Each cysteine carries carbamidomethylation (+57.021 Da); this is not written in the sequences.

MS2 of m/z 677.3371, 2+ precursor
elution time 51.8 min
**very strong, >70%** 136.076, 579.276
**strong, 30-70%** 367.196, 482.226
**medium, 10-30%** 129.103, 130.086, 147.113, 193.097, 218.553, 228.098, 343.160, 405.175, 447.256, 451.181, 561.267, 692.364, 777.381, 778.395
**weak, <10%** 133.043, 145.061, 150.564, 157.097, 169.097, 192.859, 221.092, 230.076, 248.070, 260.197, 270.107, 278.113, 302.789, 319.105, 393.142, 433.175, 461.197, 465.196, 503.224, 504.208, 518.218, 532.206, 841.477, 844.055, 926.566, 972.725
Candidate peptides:
  VGYNDLIPN[Deamidated]GYK, probability 98%
Modifications: deamidation on N9; Molecular formula: C62H92N14O20; Precursor error: -1.2 ppm; Explained intensity: 66%; Bonds covered: 6 of 11; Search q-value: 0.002
Ion assignments: 129.103 -> a2 | 130.086 -> y1-NH3 | 136.076 -> Imm-Y | 147.113 -> y1 | 157.097 -> b2 | 193.097 -> int(GY-CO) | 221.092 -> int(GY) | 230.076 -> int(ND) | 270.107 -> int(PN[Deamidated]G) | 278.113 -> int(YN) | 343.160 -> int(NDL) | 367.196 -> y3 | 393.142 -> int(YND) | 433.175 -> int(PN[Deamidated]GY) | 465.196 -> y4-NH3 | 482.226 -> y4 | 532.206 -> b5-NH3 | 579.276 -> y5 | 692.364 -> y6

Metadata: The proteins were cleaved with trypsin. Data were collected on Q Exactive HF.